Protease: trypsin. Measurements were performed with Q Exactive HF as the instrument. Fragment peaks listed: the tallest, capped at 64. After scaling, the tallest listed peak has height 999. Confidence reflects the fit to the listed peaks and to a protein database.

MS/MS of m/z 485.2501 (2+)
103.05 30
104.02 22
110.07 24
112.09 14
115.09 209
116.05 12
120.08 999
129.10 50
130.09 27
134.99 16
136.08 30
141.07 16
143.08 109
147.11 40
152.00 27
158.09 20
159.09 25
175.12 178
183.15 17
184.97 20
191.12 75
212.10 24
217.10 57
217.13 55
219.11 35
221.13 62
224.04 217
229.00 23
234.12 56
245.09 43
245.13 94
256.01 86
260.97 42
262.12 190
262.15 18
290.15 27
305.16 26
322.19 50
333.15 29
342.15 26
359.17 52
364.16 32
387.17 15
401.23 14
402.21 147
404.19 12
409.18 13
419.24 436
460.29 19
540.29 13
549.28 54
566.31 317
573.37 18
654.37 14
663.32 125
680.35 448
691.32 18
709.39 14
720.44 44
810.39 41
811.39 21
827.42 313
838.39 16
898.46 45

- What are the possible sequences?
  AAFNFPFR (99%)

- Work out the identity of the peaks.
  {"120.08": "Imm-F", "680.35": "y5", "419.24": "y3", "566.31": "y4", "827.42": "y6", "115.09": "a2", "262.12": "int. FN", "175.12": "y1", "402.21": "y3-NH3", "663.32": "y5-NH3", "143.08": "b2", "245.13": "int. FP", "191.12": "int. AF-CO", "234.12": "int. FN-CO", "217.13": "int. FP-CO", "549.28": "y4-NH3", "359.17": "int. NFP", "322.19": "y2", "898.46": "y7", "810.39": "y6-NH3", "219.11": "int. AF", "333.15": "int. AFN", "290.15": "b3", "305.16": "y2-NH3", "158.09": "y1-NH3", "262.15": "a3", "387.17": "b4-NH3", "401.23": "y3-H2O", "112.09": "Imm-R-NH3", "409.18": "int. FNF", "404.19": "b4"}